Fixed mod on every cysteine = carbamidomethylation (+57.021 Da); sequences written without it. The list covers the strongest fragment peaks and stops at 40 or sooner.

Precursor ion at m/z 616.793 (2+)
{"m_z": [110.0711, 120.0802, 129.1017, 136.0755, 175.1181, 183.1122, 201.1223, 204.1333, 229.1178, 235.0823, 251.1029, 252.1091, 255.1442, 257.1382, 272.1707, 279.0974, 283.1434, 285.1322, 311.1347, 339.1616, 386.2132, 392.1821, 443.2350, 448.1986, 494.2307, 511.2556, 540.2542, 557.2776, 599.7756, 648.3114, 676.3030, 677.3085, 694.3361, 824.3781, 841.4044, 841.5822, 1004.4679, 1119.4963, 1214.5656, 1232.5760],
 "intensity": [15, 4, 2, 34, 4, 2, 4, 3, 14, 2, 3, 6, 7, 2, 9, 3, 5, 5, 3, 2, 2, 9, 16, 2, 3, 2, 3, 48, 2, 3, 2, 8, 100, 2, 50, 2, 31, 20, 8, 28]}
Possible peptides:
1. LDYFHNGNPR (near certain, 99%)
Modifications: none
Theoretical neutral mass: 1231.5734 Da
Cleavages seen: 9 of 9
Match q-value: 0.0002
Observed mass: 1231.571 Da
Order taken from the database: none
Annotation:
mz,ion
110.07,H immonium
120.08,F immonium
136.08,Y immonium
175.12,y1
201.12,a2
229.12,b2
251.10,int(DY-CO)
252.11,int(HN)
255.14,y2-NH3
257.14,int(FH-CO)
272.17,y2
279.10,int(DY)
285.13,int(FH)
339.16,y6-NH3 2+
386.21,y3
392.18,b3
443.24,y4
448.20,int(YFH)
540.25,y5-NH3
557.28,y5
648.31,a5
676.30,b5
677.31,y6-NH3
694.34,y6
824.38,y7-NH3
841.40,y7
1004.47,y8
1119.50,y9
1232.58,p

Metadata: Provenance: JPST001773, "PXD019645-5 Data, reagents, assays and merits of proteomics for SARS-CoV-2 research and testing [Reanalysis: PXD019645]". Digestion: trypsin. The peptides were measured on Orbitrap Fusion Lumos.